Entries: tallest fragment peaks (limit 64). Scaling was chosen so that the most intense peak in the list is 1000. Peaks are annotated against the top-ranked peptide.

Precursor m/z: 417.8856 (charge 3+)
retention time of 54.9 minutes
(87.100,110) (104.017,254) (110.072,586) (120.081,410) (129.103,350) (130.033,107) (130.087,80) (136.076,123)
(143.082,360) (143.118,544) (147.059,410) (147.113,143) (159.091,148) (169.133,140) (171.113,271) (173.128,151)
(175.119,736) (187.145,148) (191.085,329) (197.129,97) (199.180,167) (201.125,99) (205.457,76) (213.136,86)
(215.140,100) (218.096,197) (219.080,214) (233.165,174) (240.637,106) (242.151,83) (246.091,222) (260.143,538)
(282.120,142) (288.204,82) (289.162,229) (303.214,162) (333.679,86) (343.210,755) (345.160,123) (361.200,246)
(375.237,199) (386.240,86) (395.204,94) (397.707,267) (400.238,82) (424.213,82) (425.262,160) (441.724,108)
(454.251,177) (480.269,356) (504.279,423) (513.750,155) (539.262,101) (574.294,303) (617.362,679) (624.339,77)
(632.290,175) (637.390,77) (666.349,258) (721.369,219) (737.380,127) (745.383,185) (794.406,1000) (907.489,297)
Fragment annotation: 175.119 y1 | 343.210 y3 | 480.269 y4 | 240.637 y4++ | 666.349 y5 | 333.679 y5++ | 737.380 y6 | 794.406 y7 | 397.707 y7++ | 907.489 y8 | 454.251 y8++ | 171.113 b2 | 345.160 b3 | 539.262 b10++ | 143.118 a2 | 242.151 internal-IGA | 110.072 imm H | 159.091 imm W
Ranking: {"VAC[+71.0371]IGAWHPAR": "70%", "other": "30%"}
Neutral mass: 1250.635 Da

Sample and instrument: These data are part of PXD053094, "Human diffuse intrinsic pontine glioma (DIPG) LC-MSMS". The sample derives from Homo sapiens. For digestion, trypsin was used. Acquired on Q Exactive HF with HCD.